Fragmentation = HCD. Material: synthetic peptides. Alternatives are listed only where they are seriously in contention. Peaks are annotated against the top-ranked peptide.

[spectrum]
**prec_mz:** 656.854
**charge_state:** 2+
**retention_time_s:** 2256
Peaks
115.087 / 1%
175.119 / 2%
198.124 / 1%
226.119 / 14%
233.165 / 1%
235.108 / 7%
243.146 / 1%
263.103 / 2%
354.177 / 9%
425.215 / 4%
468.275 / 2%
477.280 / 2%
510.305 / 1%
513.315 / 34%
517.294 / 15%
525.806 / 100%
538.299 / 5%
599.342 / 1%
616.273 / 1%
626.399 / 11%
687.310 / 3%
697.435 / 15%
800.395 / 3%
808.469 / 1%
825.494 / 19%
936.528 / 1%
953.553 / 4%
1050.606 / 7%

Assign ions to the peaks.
{"175.119": "y1 +R", "513.315": "y4 +PLQ", "626.399": "y5 +L", "697.435": "y6 +A", "825.494": "y7 +Q", "953.553": "y8 +Q", "477.280": "y8(2+)", "1050.606": "y9 +P", "525.806": "y9(2+)", "599.342": "y10(2+) +F", "263.103": "b2 +DF", "616.273": "b5 +PQQ", "687.310": "b6 +A", "800.395": "b7 +L", "808.469": "y7-NH3", "936.528": "y8-NH3", "517.294": "y9-NH3(2+)", "235.108": "a2", "198.124": "PQ-CO internal", "226.119": "PQ internal", "354.177": "PQQ internal", "425.215": "PQQA internal", "538.299": "PQQAL internal"}

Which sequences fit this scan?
{"DFPQQALPLQR": "99%"}